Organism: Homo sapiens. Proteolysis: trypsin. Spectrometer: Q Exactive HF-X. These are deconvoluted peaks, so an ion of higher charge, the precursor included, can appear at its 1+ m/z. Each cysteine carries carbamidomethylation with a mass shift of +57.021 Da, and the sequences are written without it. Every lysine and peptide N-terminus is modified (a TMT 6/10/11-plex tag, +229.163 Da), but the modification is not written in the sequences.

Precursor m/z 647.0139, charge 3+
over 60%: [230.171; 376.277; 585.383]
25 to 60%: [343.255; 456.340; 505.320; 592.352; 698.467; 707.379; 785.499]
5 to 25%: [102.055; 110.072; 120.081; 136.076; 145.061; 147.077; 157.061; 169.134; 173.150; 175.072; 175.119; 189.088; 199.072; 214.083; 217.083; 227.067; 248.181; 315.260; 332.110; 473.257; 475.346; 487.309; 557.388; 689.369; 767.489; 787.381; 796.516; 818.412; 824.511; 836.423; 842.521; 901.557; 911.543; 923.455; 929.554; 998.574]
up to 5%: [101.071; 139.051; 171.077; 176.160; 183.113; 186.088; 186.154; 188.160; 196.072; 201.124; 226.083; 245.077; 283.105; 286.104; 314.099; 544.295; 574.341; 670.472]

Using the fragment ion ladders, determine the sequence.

The neutral mass is 1938.020 Da for the 3+ precursor at m/z 647.0139.

y ladder, read from the C-terminal end, beginning with water plus a proton (19.018):
y1 376.277: +357.259 = K(+229.16)
y2 505.320: +129.043 = E
y3 592.352: +87.032 = S
y4 707.379: +115.027 = D
y5 836.423: +129.044 = E
y6 923.455: +87.032 = S
Subtract the last y ion from the whole peptide (MH+): 1015.57 = a gap that this step does not resolve

Start at 1.007 (a proton) and follow the b series from the N-terminus:
b1 343.255: +342.248 = L/I with the terminal +229.16
b2 456.340: +113.085 = L/I
b3 585.383: +129.043 = E
b4 698.467: +113.084 = L/I
b5 785.499: +87.032 = S
b6 842.521: +57.022 = G
b7 929.554: +87.033 = S

From b 929.554, y 923.455 and the neutral mass: 87.03 = S

ILELSGSSSEDSEK, calculated mass 1938.020 Da, is the peptide that was matched. Note that the steps do not separate L from I.

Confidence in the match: 99%
Assignments:
102.055,imm E
145.061,SG internal
147.077,SS-CO internal
157.061,SS-H2O internal
175.072,SS internal
183.113,LS-H2O internal
189.088,SE-CO internal
199.072,SE-H2O internal
201.124,LS internal
217.083,SE internal
227.067,ED-H2O internal
230.171,cleaved tag
245.077,ED internal
314.099,SED-H2O internal
315.260,a1
332.110,SED internal
343.255,b1
376.277,y1
456.340,b2
487.309,y2-H2O
505.320,y2
557.388,a3
574.341,y3-H2O
585.383,b3
592.352,y3
670.472,a4
689.369,y4-H2O
698.467,b4
707.379,y4
767.489,b5-H2O
785.499,b5
818.412,y5-H2O
824.511,b6-H2O
836.423,y5
842.521,b6
901.557,a7
911.543,b7-H2O
923.455,y6
929.554,b7
998.574,b8-H2O